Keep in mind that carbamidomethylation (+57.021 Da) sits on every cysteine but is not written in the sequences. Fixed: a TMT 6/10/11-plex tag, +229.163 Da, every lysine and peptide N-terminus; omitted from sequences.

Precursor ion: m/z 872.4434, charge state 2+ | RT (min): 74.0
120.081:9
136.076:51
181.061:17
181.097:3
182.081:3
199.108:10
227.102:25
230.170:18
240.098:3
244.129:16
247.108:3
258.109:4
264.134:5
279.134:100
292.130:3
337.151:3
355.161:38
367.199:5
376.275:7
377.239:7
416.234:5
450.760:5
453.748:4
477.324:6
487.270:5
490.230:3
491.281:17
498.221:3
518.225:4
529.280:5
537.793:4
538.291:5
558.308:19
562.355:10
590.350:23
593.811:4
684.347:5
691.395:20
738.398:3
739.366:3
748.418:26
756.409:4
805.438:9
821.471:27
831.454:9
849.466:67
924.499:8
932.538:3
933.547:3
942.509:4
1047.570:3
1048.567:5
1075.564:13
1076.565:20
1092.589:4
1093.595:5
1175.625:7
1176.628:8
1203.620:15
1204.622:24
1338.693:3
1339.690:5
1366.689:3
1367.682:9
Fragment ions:
120.081 Imm-F
136.076 Imm-Y
181.097 internal TP-H2O
182.081 y1
199.108 internal TP
227.102 internal PE
230.170 whole tag
240.098 internal EQ-H2O
258.109 internal EQ
264.134 internal QY-CO
279.134 y2
292.130 internal QY
337.151 internal PEQ-H2O
355.161 internal PEQ
377.239 b1
491.281 b2
518.225 internal PEQY
562.355 a3
590.350 b3
691.395 b4
748.418 b5
821.471 a6
831.454 b6-H2O
849.466 b6
1047.570 a8
1075.564 b8
1175.625 a9
1176.628 a9 isotope
1203.620 b9
1338.693 a10
1366.689 b10
Peptide call: FNVTGTPEQYVPY
Conf.: 0.99
Elemental formula: C79[13C]4H119N16[15N]O24
Monoisotopic mass: 1742.8718 Da
Share of listed intensity explained: 70%
From protein: NADH dehydrogenase [ubiquinone] 1 alpha subcomplex subunit 12 (NDUFA12, Q9UI09)
Measured neutral mass: 1742.872 Da
Cleavage: one end was not made by the enzyme

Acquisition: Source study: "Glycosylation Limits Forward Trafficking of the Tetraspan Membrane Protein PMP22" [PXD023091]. Sampled organism(s): Homo sapiens. Sample conditions: strain: HEK293; material: cell lysate; treatment: anti-myc co-immunoprecipitation (PMP22 bait); extract: anti-myc immunoprecipitate; method: TMT 6-plex, MudPIT LC-MS/MS. enzyme=trypsin. Fragmentation by HCD.